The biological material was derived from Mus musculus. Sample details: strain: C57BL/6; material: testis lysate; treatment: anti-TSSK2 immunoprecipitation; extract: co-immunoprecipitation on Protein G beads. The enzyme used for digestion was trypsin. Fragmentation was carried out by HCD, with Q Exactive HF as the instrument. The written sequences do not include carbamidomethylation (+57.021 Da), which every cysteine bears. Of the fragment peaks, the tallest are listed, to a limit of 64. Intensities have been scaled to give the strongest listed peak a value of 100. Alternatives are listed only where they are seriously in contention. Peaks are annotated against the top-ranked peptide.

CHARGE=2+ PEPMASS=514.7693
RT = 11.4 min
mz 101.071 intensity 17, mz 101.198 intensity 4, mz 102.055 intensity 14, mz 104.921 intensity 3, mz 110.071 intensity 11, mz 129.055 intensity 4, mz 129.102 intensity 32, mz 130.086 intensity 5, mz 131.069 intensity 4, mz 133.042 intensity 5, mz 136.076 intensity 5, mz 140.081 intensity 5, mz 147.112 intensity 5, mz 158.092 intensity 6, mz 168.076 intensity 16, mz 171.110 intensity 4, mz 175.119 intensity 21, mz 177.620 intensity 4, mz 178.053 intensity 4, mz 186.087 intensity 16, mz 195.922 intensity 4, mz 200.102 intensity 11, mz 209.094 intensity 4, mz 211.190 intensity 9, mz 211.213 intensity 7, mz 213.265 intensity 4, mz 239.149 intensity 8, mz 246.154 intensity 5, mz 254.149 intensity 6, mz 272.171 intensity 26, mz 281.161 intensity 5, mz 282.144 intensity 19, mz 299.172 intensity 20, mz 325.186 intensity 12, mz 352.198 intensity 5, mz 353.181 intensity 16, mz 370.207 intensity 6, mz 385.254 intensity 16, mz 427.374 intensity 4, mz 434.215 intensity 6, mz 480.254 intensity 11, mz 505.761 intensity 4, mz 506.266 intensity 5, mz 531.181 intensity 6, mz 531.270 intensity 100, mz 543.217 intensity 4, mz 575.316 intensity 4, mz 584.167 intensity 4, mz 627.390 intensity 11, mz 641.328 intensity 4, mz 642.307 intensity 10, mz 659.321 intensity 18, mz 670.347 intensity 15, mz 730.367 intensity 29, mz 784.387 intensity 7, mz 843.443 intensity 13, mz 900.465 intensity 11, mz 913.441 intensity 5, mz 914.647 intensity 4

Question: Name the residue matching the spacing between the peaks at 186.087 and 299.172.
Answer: Delta = 113.085; match: leucine or isoleucine (L/I) (residue mass 113.084).

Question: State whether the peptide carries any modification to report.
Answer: Nope.

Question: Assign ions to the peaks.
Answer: 175.119 y1 +R, 246.154 y2 +A, 434.215 y4 +GM, 531.270 y5 +P, 659.321 y6 +Q, 730.367 y7 +A, 843.443 y8 +L, 900.465 y9 +G, 186.087 b2 +QG, 299.172 b3 +L, 370.207 b4 +A, 642.307 y6-NH3, 168.076 b2-H2O, 281.161 b3-H2O, 282.144 b3-NH3, 352.198 b4-H2O, 353.181 b4-NH3, 480.254 b5-H2O, 101.071 a1, 158.092 a2, 505.761 prec-H2O++, 506.266 prec-NH3++, 171.110 int(GL), 200.102 int(AQ)

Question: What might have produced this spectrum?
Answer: {"QGLAQPGMAR": "secure, 99%"}

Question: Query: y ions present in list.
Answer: y1, y2, y4, y5, y6, y7, y8 and y9.

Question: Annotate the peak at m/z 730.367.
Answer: m/z 730.367 is labelled y7, which refers to the last 7 residues (AQPGMAR), charge 1+.

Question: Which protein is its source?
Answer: Glutamine rich 2 (Qrich2, A0A140LIY9), residues 1160 to 1169.

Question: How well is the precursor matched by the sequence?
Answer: +0.7 ppm, based on a calculated m/z of 514.7689.